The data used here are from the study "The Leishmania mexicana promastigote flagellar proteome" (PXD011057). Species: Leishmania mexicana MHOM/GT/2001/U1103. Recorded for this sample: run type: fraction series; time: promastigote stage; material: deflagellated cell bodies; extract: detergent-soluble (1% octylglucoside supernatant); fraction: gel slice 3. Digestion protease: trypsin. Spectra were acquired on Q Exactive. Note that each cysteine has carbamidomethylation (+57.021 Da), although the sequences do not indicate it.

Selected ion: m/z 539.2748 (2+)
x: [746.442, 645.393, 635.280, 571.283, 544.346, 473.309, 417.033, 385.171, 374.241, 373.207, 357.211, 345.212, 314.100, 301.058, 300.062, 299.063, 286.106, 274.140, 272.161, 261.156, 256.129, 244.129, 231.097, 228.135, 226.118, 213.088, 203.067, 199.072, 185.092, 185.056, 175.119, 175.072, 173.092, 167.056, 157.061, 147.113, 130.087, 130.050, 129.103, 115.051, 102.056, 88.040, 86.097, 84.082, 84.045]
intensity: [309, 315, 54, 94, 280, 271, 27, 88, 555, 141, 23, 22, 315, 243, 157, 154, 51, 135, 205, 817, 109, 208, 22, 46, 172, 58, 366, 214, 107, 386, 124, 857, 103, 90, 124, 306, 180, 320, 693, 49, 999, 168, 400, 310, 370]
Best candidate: DSETTAVINK
Posterior probability: 99%
Could also be: n/a
Modifications: none
Molecular formula: C44H76N12O19
Precursor error: +0.1 ppm
Share of listed intensity explained: 81%
Backbone bonds with an ion: 8 of 9
Protein: GIPL galf transferase (LMXM_31_3990, E9B3H7)
Position in protein: 213-222
Organism: Leishmania mexicana
Observed mass: 1076.535 Da
Peak annotations:
ion	m/z
immonium E-H2O	84.05
immonium K-NH3	84.08
immonium L/I	86.10
a1	88.04
immonium E	102.06
y1-H2O	129.10
y1-NH3	130.09
y1	147.11
internal TA	173.09
a2	175.07
b2-H2O	185.06
b2	203.07
internal ET-H2O	213.09
internal IN	228.14
internal ET	231.10
y2-NH3	244.13
internal TTA-H2O	256.13
y2	261.16
internal TAV	272.16
internal TTA	274.14
b3-H2O	314.10
y3-NH3	357.21
internal TTAV	373.21
y3	374.24
y4	473.31
y5	544.35
y6	645.39
y7	746.44